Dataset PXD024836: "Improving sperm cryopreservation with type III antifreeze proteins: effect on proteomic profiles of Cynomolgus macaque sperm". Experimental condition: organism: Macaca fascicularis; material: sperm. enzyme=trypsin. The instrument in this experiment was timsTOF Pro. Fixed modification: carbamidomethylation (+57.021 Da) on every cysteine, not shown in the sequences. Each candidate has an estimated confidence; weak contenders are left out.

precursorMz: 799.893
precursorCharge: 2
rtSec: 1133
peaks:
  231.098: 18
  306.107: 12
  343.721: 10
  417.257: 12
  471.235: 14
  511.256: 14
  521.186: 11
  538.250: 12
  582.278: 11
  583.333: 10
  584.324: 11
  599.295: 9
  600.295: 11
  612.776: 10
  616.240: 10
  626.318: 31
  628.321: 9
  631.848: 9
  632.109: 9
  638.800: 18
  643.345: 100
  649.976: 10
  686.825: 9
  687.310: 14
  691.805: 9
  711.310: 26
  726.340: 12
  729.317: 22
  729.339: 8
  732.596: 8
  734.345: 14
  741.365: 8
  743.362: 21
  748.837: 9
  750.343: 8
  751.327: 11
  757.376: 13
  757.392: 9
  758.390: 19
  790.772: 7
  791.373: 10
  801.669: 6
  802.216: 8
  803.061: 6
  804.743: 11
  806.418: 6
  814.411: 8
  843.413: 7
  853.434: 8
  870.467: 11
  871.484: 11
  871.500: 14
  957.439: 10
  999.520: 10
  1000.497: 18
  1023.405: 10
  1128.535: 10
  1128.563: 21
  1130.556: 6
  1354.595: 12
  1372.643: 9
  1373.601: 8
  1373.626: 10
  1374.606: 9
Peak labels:
y3 +NKR 417.257
y5 +PE 643.345
y6 +N 757.392
y7 +L 870.467
y8 +E 999.520
y9 +E 1128.563
y11 +DE 1372.643
y11^2 686.825
y12^2 +I 743.362
b5 600.295
b6 +E 729.339
y5-NH3 626.318
y12-H2O^2 734.345
b5-H2O 582.278
b6-H2O 711.310
Top candidate: IIDEEELNPENKR (99%)
PTMs: none | Share of listed intensity explained: 37% | Backbone bonds with an ion: 8 of 12 | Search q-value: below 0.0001 | Observed mass: 1597.771 Da | Residues whose order the peaks leave open: D3-E4, P9-E10, N11-R13